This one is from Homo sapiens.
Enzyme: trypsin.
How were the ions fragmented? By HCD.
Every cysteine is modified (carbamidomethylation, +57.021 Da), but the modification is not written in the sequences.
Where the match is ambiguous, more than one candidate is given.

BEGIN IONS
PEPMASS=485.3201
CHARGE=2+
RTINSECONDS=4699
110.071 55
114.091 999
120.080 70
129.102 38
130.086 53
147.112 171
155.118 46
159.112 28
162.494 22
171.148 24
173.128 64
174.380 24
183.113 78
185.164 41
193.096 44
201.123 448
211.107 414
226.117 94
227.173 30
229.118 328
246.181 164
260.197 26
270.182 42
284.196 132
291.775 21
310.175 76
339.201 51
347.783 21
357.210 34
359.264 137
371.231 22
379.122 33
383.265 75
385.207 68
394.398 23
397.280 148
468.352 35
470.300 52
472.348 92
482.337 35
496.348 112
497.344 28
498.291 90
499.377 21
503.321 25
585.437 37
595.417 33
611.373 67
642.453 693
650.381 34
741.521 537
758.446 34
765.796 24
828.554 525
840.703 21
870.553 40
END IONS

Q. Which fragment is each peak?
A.
* 147.112 = y1
* 246.181 = y2
* 359.264 = y3
* 472.348 = y4
* 585.437 = y5
* 642.453 = y6
* 741.521 = y7
* 828.554 = y8
* 229.118 = b2
* 385.207 = b4
* 498.291 = b5
* 611.373 = b6
* 129.102 = y1-H2O
* 130.086 = y1-NH3
* 211.107 = b2-H2O
* 310.175 = b3-H2O
* 114.091 = a1
* 201.123 = a2
* 357.210 = a4
* 227.173 = LL internal
* 270.182 = VGL internal
* 284.196 = GLL internal
* 383.265 = VGLL internal
* 397.280 = GLLL internal

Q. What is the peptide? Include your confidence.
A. (ac)-VSVGLLLVK
Conf.: 99%

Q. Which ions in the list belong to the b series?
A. b2, b4, b5 and b6.

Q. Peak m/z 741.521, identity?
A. m/z 741.521 is identified as y7, representing the last 7 residues (VGLLLVK), charge 1+.

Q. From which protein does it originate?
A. Pancreatic adenocarcinoma up-regulated factor (ZG16B, Q96DA0), residues 43 to 51.

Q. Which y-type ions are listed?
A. y1, y2, y3, y4, y5, y6, y7 and y8.